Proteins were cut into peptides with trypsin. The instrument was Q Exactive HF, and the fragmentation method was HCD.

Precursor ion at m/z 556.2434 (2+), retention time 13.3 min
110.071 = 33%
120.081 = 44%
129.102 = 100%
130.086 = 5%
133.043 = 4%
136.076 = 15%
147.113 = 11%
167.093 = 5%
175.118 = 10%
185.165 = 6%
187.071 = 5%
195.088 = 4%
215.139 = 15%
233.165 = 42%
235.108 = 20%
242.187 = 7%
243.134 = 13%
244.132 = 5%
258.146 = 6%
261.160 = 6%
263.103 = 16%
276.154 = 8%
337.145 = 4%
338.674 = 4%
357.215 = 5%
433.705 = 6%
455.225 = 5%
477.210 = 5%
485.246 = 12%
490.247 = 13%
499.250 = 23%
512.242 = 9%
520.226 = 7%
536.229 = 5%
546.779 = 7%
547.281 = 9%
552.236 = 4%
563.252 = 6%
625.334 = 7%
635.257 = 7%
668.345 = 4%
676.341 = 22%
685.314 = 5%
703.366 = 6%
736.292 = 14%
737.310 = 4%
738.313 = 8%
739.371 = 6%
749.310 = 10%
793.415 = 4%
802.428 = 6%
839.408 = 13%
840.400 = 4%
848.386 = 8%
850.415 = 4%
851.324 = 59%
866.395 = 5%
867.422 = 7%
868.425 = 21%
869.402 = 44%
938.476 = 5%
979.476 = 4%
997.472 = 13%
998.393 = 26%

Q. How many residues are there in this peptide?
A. 9 residues in total.

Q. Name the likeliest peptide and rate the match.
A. LFDTDEDEK 99%

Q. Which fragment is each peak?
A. Imm-F (120.081); y1-H2O (129.102); y1-NH3 (130.086); y1 (147.113); a2 (233.165); y2-H2O (258.146); b2 (261.160); y2 (276.154); y4 (520.226); y5 (635.257); y6 (736.292); y7 (851.324); y8 (998.393)
Likely co-fragmented peptide: LKDEIGHGEL [z=2] - b2 (242.187); b3 (357.215); y4 (455.225); y6 (625.334); b7 (793.415); y8 (869.402)